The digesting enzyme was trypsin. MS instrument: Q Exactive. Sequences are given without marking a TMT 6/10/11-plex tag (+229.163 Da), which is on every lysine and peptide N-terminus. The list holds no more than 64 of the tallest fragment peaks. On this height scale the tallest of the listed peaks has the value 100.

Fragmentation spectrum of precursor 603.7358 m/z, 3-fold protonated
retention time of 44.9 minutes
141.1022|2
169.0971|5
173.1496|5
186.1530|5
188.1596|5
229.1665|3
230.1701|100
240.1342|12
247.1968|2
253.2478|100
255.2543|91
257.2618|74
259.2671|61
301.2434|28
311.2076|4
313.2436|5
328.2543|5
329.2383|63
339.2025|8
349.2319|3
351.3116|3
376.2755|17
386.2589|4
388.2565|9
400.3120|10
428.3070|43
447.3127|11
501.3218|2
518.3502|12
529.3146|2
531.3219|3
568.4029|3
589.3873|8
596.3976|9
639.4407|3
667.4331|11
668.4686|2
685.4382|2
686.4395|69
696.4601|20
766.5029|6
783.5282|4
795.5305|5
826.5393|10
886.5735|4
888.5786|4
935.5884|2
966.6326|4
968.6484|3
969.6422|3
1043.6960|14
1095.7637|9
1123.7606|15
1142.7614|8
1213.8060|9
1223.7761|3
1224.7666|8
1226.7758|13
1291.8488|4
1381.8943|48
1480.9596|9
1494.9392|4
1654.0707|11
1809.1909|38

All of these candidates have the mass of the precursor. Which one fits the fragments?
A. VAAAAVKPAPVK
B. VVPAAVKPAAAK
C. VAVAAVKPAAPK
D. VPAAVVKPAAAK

B
Matched b and y ions stand at 3 for A, 17 for B, 3 for C and 13 for D.

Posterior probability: 99%
Peak identities:
y(1) 376.28
y(2) 447.31
y(3) 518.35
y(4) 589.39
y(5) 686.44
y(6) 1043.70
y(7) 1142.76
y(8) 1213.81
y(10) 1381.89
y(11) 1480.96
b(1) 329.24
b(2) 428.31
b(4) 596.40
b(5) 667.43
b(6) 766.50
b(7) 1123.76
b(9) 1291.85
y(3)-NH3 501.32
a(1) 301.24
a(2) 400.31
a(4) 568.40
a(5) 639.44
a(7) 1095.76
prec 1809.19
int(PAA) 240.13
int(VPAA) 339.20
int(PAAVK) 696.46
intact tag 230.17